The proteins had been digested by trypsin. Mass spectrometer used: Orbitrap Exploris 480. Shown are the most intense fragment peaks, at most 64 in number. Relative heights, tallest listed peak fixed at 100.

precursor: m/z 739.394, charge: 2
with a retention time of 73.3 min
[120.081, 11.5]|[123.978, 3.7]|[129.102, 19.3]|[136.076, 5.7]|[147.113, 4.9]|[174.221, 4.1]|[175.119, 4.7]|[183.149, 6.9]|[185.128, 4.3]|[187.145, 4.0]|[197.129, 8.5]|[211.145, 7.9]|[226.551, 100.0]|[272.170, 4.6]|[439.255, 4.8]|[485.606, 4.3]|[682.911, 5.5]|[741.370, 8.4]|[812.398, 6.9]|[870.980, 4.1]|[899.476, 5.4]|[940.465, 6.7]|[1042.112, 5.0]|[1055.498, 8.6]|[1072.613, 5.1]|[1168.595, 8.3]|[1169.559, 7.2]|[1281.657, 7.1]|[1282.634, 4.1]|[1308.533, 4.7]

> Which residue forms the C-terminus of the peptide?
That is arginine (R).

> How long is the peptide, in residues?
It has 13 residues.

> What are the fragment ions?
175.119 y1
197.129 b2
272.170 y2
439.255 int(PLLD)
741.370 y6
812.398 y7
940.465 y8
1055.498 y9
1168.595 y10
1281.657 y11

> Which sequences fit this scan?
VPLLDQAGPEWPR (99%)

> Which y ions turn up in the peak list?
y1, y2, y6, y7, y8, y9, y10 and y11.

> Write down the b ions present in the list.
b2.

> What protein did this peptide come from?
Helicase C-terminal domain-containing protein (DAEQUDRAFT_812927, A0A165NU71, Daedalea quercina), residues 969 to 981 (not unique: other genes encoding it, 1).

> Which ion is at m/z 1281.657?
That's y11 at m/z 1281.657, in other words the last 11 residues (LLDQAGPEWPR), charge 1+.